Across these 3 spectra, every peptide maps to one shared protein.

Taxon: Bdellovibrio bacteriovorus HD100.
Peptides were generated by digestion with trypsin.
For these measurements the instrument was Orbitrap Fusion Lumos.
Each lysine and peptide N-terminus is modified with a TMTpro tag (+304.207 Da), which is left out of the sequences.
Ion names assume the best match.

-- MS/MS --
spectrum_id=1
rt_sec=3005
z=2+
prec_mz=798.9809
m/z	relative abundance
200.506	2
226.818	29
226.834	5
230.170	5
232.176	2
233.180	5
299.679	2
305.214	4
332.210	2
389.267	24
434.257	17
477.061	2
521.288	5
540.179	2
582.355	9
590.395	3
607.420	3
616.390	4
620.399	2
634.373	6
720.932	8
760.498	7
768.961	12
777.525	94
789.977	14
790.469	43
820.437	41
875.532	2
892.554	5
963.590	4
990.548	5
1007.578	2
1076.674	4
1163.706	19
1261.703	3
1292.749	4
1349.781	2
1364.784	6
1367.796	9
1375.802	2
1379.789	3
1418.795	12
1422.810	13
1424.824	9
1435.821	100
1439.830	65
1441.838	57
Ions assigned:
- 607.42: y2 +KR
- 777.53: y4 +GI
- 389.27: y4 2+
- 892.55: y5 +D
- 963.59: y6 +A
- 1076.67: y7 +L
- 1163.71: y8 +S
- 582.36: y8 2+
- 434.26: b1 +E
- 521.29: b2 +S
- 634.37: b3 +L
- 820.44: b5 +AD
- 990.55: b7 +GI
- 590.40: y2-NH3
- 760.50: y4-NH3
- 875.53: y5-NH3
- 789.98: parent-H2O 2+
- 790.47: parent-NH3 2+
- 305.21: cleaved tag
Best match: ESLADGIKR
Posterior probability: 99%
Close rivals: none in contention

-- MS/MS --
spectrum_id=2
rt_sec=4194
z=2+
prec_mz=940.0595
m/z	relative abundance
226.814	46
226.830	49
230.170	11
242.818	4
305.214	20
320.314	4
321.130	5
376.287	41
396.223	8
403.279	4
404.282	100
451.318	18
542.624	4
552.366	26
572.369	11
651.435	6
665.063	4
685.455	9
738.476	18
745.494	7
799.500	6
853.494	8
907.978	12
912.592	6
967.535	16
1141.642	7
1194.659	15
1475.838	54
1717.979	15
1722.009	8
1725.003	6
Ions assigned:
- 451.32: y1 +K
- 552.37: y2 +T
- 651.44: y3 +V
- 853.49: y5 +DS
- 967.54: y6 +N
- 1194.66: y8 +NI
- 1475.84: y11 +PAI
- 404.28: b1 +V
- 572.37: b3 +PA
- 685.46: b4 +I
- 799.50: b5 +N
- 912.59: b6 +I
- 1141.64: b8 +ND
- 376.29: a1
- 396.22: int. PAIN
- 305.21: cleaved tag
Best match: VPAININDSVTK
Posterior probability: 99%
Close rivals: none in contention

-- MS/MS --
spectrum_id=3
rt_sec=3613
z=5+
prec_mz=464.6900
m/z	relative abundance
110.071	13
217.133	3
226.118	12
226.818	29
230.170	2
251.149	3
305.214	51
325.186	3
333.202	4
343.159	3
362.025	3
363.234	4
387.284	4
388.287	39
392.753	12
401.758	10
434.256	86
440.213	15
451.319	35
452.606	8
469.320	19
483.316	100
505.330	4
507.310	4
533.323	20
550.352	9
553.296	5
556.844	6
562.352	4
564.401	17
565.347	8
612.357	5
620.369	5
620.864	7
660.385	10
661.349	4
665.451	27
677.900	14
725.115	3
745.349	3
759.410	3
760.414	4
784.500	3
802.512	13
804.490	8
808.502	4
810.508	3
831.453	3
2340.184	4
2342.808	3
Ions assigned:
- 451.32: y1 +K
- 564.40: y2 +L
- 665.45: y3 +T
- 802.51: y4 +H
- 401.76: y4 2+
- 565.35: y7 2+ +VDI
- 677.90: y9 2+ +PQ
- 434.26: b1 +E
- 533.32: b2 +V
- 483.32: b3 2+ +K
- 784.50: y4-H2O
- 392.75: y4-H2O 2+
- 620.37: y8-H2O 2+
- 620.86: y8-NH3 2+
- 505.33: a2
- 226.12: int. PQ
- 251.15: int. IH
- 325.19: int. PQV
- 343.16: int. QVD
- 440.21: int. PQVD
- 553.30: int. PQVDI
- 110.07: imm(H)
- 305.21: cleaved tag
Best match: EVKPQVDIHTLK
Posterior probability: 99%
Close rivals: none in contention

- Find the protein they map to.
  Adenosylhomocysteinase (ahcY, Q6MNC0).

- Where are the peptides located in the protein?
  VPAININDSVTK (203-214), ESLADGIKR (225-233), EVKPQVDIHTLK (347-358).

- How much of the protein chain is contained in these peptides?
  Sequence coverage is 7% (33 of 460 residues).